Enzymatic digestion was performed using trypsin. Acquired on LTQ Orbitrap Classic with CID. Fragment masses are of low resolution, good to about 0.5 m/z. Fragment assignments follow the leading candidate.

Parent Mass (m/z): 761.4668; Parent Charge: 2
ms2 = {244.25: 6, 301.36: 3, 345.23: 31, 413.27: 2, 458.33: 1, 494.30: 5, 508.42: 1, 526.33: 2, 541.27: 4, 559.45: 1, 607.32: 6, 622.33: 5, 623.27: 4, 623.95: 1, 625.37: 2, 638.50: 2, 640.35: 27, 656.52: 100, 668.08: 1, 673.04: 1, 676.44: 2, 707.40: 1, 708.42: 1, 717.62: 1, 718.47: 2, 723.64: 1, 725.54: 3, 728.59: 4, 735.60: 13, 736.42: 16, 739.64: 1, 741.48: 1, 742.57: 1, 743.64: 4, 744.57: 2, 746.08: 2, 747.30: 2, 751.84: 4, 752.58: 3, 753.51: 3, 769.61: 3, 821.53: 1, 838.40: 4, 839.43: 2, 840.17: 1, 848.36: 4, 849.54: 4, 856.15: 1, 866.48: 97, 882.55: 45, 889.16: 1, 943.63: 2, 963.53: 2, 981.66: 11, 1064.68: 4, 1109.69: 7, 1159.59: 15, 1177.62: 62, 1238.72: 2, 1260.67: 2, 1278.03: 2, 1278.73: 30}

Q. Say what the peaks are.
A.
ion	m/z
y2	244.25
y3	345.23
y4	458.33
y6	656.52
y7	769.61
y8	882.55
y9	981.66
y10	1109.69
y12^2+	676.44
b4	413.27
b5	541.27
b6	640.35
b7	753.51
b8	866.48
b10	1064.68
b11	1177.62
b12	1278.73
y6-H2O	638.50
b6-H2O	622.33
b7-H2O	735.60
b7-NH3	736.42
b11-H2O	1159.59
a7	725.54

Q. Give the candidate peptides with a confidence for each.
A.
  GLLEQVLLPTITPK (near certain)

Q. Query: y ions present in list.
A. y2, y3, y4, y6, y7, y8, y9, y10 and y12.

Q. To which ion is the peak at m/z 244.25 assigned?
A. The ion y2 accounts for m/z 244.25: the last 2 residues (PK), charge 1+.

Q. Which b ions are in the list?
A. b4, b5, b6, b7, b8, b10, b11 and b12.